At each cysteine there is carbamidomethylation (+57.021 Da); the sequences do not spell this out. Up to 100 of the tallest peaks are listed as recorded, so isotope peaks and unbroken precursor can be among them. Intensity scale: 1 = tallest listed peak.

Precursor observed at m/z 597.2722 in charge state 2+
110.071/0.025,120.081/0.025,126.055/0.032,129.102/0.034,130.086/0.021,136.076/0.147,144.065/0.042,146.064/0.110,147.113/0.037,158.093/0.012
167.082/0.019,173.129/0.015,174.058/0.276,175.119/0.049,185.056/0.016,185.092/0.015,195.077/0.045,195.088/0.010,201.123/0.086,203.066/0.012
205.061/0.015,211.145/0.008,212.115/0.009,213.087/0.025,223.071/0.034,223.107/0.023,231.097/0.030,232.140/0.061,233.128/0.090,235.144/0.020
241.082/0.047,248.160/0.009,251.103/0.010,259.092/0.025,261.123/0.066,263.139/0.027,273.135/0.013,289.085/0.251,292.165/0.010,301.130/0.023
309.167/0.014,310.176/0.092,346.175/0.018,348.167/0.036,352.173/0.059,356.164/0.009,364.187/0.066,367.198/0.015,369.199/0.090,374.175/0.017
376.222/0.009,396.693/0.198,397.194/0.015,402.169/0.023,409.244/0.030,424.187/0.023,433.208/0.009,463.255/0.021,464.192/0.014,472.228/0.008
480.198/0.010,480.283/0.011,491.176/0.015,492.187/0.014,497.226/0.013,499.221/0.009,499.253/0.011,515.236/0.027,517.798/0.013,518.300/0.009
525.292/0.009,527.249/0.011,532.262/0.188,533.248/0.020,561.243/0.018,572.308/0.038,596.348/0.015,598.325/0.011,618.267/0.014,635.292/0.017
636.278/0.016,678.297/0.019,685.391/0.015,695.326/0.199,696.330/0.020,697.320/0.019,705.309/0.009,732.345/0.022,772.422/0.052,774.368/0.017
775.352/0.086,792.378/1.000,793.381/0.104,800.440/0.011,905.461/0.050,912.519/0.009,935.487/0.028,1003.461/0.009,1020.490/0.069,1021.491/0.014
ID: (+42.01)-MDLPYYHGR, probability 0.99
Mods: acetylation on the N-terminus
Elemental formula: C54H76N14O15S
Theoretical neutral mass: 1192.5335 Da
Precursor mass error: -3.1 ppm
Matched intensity: 71%
Backbone bonds with an ion: 8 of 8
Protein's organism: Homo sapiens
Stretches of unproven order: none
Fragment ions: 175.119 y1, 232.140 y2, 369.199 y3, 532.262 y4, 695.326 y5, 348.167 y5(2+), 792.378 y6, 396.693 y6(2+), 905.461 y7, 1020.490 y8, 174.058 b1, 289.085 b2, 402.169 b3, 499.221 b4, 158.093 y1-NH3, 352.173 y3-NH3, 515.236 y4-NH3, 678.297 y5-NH3, 775.352 y6-NH3, 1003.461 y8-NH3, 146.064 a1, 374.175 a3, 195.088 internal HG, 211.145 internal LP, 233.128 internal PY-CO, 261.123 internal PY, 273.135 internal YH-CO, 301.130 internal YH, 424.187 internal PYY, 464.192 internal YYH, 561.243 internal PYYH, 618.267 internal PYYHG, 110.071 H immonium, 136.076 Y immonium, 397.194 y6(2+) M+1, 696.330 y5 M+1, 793.381 y6 M+1, 1021.491 y8 M+1

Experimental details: The sample was prepared from Homo sapiens. Experimental condition: clinical group: histologically normal; time: adult; material: natural killer cells; extract: SDS-PAGE gel protein fractionation; method: gel fractionation, LTQ Orbitrap Elite; fraction: 22. The digestion used trypsin. Fragmentation was done with HCD.